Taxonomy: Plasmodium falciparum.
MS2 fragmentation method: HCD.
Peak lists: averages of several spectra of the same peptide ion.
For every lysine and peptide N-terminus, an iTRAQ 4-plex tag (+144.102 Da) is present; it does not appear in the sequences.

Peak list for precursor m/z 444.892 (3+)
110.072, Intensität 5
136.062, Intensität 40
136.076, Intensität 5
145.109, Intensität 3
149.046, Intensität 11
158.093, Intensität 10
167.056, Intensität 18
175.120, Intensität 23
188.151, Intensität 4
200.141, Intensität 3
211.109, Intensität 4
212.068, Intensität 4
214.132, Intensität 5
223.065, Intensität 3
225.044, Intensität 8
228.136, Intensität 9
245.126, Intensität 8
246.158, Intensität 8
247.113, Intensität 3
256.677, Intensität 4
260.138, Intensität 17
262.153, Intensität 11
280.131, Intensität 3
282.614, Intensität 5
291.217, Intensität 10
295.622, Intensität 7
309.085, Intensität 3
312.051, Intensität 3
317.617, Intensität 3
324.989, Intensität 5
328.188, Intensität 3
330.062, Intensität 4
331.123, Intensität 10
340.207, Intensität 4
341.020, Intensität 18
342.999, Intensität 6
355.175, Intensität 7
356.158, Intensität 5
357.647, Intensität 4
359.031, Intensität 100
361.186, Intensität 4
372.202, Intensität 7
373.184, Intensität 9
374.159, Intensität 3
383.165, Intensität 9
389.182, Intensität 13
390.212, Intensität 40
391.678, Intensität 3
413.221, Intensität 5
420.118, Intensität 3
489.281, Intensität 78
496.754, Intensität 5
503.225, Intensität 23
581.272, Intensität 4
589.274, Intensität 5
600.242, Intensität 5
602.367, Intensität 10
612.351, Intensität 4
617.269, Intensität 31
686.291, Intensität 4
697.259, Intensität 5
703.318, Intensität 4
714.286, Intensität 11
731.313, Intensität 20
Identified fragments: 175.120 y1 | 262.153 y2 | 390.212 y3 | 489.281 y4 | 602.367 y5 | 260.138 b1 | 389.182 b2 | 503.225 b3 | 617.269 b4 | 731.313 b5 | 158.093 y1-17 | 245.126 y2-17 | 372.202 y3-18 | 373.184 y3-17 | 600.242 b4-17 | 714.286 b5-17 | 361.186 a2 | 589.274 a4 | 703.318 a5 | 200.141 NI-28 internal | 228.136 NI internal | 145.109 cleaved tag
Best hit: DENNNIVQSR
Confidence in the match: 0.99
Could also be: none found
Calculated mass: 1331.6551 Da
Share of listed intensity explained: 49%
Order taken from the database: none